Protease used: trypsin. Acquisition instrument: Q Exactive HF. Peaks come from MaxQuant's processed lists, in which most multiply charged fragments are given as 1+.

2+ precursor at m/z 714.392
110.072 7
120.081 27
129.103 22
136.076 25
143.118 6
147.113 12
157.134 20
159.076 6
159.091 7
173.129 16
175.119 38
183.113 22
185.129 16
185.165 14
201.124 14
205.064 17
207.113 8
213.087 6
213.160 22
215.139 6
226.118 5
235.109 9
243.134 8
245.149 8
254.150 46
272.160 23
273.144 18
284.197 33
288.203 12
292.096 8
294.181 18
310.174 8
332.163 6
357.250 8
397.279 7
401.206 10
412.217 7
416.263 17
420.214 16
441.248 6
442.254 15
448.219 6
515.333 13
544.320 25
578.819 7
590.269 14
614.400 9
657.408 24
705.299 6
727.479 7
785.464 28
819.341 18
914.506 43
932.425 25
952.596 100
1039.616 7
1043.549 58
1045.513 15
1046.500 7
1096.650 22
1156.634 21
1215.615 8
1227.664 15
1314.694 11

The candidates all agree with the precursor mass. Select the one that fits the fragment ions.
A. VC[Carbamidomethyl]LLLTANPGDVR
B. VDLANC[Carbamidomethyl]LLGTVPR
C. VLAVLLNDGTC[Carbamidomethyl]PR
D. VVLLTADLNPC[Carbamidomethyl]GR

Option C, VLAVLLNDGTC[Carbamidomethyl]PR.

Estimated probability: 90%
Labelled peaks: 175.119 y1, 284.197 b3, 932.425 y8, 213.160 b2, 819.341 y7, 1045.513 y9, 185.165 a2, 590.269 y5, 1215.615 y11, 705.299 y6